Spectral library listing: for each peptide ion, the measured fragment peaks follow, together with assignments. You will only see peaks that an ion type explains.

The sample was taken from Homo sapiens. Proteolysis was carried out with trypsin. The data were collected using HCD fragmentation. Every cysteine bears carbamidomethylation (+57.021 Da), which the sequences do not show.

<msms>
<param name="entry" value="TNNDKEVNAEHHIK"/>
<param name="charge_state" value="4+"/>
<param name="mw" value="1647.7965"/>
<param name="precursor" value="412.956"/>
<masses>102.055 110.071 129.102 130.087 147.113 198.088 216.100 260.198 267.662 367.702 397.257 424.724 440.567 474.256 478.583 516.594 529.774 534.314 538.781 602.835 660.342 663.366 717.379 734.396 848.441</masses>
<heights>32 100 71 31 61 24 22 31 20 46 48 61 17 34 23 36 37 58 27 23 33 16 18 39 48</heights>
<label>"Imm-E" "Imm-H" "y1-H2O" "y1-NH3" "y1" "b2-H2O" "b2" "y2" "y4^2" "y6^2" "y3" "y7^2" "y11^3" "y8^2" "y12^3" "y13^3" "y9-H2O^2" "y4" "y9^2" "y10^2" "y11^2" "y5" "y6-NH3" "y6" "y7"</label>
</msms>
Chance of being right: 99%

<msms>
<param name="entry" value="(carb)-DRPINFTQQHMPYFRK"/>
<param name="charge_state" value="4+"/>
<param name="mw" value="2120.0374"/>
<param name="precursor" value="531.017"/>
<masses>147.113 315.141 412.194 450.282 497.283 525.279 545.267 596.315 609.303 611.326 613.342 617.813 639.322 668.334 710.399 758.396 786.389 841.441 978.498</masses>
<heights>10 27 15 8 15 49 9 10 24 7 8 9 69 27 100 11 17 28 22</heights>
<label>"y1" "b2" "b3" "y3" "a4" "b4" "y8-NH3^2" "y4-NH3" "y9-NH3^2" "a5" "y4" "y9^2" "b5" "y10^2" "y5" "a6" "b6" "y6" "y7"</label>
</msms>
Chance of being right: 99%

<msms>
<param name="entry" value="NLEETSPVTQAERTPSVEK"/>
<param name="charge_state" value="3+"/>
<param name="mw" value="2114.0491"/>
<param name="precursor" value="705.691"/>
<masses>147.113 183.113 200.139 201.123 211.108 228.134 258.145 259.092 276.156 357.177 486.220 559.309 623.323 721.386 764.903 815.426 870.941 879.948 935.462 944.468 1016.532 1144.589 1245.647 1344.715 1441.771</masses>
<heights>5 18 100 6 10 48 10 7 13 24 4 15 10 63 36 46 11 47 17 72 16 10 21 4 20</heights>
<label>"y1" "int(VT-H2O)" "a2" "int(VT)" "b2-NH3" "b2" "y2-H2O" "int(EE)" "y2" "b3" "b4" "y5" "y11^2" "y13^2" "y14^2" "y15^2" "y16-H2O^2" "y16^2" "y17-H2O^2" "y17^2" "y9" "y10" "y11" "y12" "y13"</label>
</msms>
Chance of being right: 99%

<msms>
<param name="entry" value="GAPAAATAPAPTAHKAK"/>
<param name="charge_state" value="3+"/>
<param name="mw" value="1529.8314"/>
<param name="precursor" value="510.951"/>
<masses>101.071 129.066 129.103 141.102 147.113 169.097 201.124 226.118 240.134 297.156 311.171 367.717 368.193 376.725 412.219 451.767 460.769 468.265 496.288 582.334 608.849 617.848 655.383 752.441 823.477 920.531</masses>
<heights>25 10 50 38 20 56 11 32 40 28 20 9 9 99 10 9 64 100 25 17 8 37 10 83 9 62</heights>
<label>"a2" "b2" "y1-H2O" "int(AP-CO)" "y1" "int(AP)" "y2-NH3" "b3" "int(APA)" "b4" "int(APAA)" "y7-H2O^2" "b5" "y7^2" "int(PAAAT)" "y9-H2O^2" "y9^2" "y15^3" "y10^2" "y12^2" "y13-H2O^2" "y13^2" "y6" "y7" "y8" "y9"</label>
</msms>
Chance of being right: 99%